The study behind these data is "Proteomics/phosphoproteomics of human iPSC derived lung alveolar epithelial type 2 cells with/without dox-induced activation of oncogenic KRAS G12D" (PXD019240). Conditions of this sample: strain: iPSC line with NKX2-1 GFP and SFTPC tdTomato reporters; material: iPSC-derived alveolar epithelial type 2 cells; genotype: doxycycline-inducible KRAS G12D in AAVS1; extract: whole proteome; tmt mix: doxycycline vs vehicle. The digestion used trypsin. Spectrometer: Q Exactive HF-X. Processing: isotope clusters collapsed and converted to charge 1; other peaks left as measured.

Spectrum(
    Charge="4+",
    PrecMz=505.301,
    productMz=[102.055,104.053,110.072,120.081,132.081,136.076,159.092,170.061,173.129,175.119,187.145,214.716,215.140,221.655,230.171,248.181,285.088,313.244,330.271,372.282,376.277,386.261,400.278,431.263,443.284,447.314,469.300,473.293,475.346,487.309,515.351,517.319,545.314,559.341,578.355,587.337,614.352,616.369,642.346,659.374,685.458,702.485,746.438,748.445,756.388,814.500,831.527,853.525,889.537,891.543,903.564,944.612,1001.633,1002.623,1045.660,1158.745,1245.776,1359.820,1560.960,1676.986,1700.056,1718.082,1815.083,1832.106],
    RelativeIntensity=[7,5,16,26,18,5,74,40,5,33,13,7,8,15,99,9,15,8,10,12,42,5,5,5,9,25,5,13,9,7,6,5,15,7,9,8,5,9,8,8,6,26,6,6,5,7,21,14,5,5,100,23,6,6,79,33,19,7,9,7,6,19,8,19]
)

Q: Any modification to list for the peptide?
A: Yes. To be listed: a TMT 6/10/11-plex tag on K3 and a TMT 6/10/11-plex tag on K12.

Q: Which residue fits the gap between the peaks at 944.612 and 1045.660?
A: Spacing 101.048 -> threonine (T), residue mass 101.048.

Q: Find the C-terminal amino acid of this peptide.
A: Residue: arginine (R).

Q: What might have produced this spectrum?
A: WDK[+229.1629]NSLTLEAVK[+229.1629]R - confident, 99%

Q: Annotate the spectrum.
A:
  230.171 whole tag
  1045.660 y7
  159.092 Imm-W
  175.119 y1
  1158.745 y8
  702.485 y4
  944.612 y6
  831.527 y5
  1832.106 y12
  1245.776 y9
  1815.083 y12-NH3
  659.374 b3
  587.337 int DK[+229.1629]N
  642.346 b3-NH3
  102.055 Imm-E
  1359.820 y10
  559.341 int K[+229.1629]NS
  814.500 y5-NH3
  515.351 y2-NH3
  1700.056 y11-NH3
  685.458 y4-NH3
  756.388 b4-NH3

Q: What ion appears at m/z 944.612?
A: The ion at m/z 944.612 is y6, corresponding to the last 6 residues (LEAVKR), charge 1+.